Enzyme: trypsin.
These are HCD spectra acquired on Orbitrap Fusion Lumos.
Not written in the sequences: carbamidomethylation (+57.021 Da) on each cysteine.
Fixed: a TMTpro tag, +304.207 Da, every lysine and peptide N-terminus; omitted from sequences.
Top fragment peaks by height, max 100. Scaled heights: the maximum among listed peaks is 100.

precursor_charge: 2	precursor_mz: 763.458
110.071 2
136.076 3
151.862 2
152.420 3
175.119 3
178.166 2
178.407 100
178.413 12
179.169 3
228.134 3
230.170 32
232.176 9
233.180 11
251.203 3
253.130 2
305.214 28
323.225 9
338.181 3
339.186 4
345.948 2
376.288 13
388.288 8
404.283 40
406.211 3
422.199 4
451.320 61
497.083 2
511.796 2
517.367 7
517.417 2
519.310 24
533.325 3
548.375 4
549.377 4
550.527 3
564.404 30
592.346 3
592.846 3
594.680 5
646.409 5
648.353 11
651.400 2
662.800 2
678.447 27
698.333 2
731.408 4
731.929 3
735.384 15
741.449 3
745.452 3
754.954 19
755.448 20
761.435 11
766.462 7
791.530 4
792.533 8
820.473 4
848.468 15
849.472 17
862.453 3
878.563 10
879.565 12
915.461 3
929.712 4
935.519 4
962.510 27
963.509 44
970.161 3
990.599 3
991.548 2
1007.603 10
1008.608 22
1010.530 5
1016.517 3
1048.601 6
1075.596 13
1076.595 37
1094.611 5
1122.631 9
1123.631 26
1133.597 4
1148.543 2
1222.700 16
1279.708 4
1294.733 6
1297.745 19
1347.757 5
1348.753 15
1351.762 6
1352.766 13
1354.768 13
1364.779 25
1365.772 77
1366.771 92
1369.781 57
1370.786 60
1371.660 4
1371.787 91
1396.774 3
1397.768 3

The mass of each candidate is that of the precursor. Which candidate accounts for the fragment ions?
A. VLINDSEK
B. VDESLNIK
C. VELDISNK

B: VDESLNIK. Per candidate, the matched b and y ions number 5 for A, 14 for B and 7 for C.

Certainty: 99%
What each peak is: 451.32 y1 | 404.28 b1 | 564.40 y2 | 305.21 whole tag | 962.51 b6 | 678.45 y3 | 519.31 b2 | 848.47 b5 | 735.38 b4 | 376.29 a1 | 1075.60 b7 | 648.35 b3 | 1007.60 y6 | 878.56 y5 | 1122.63 y7 | 820.47 a5 | 791.53 y4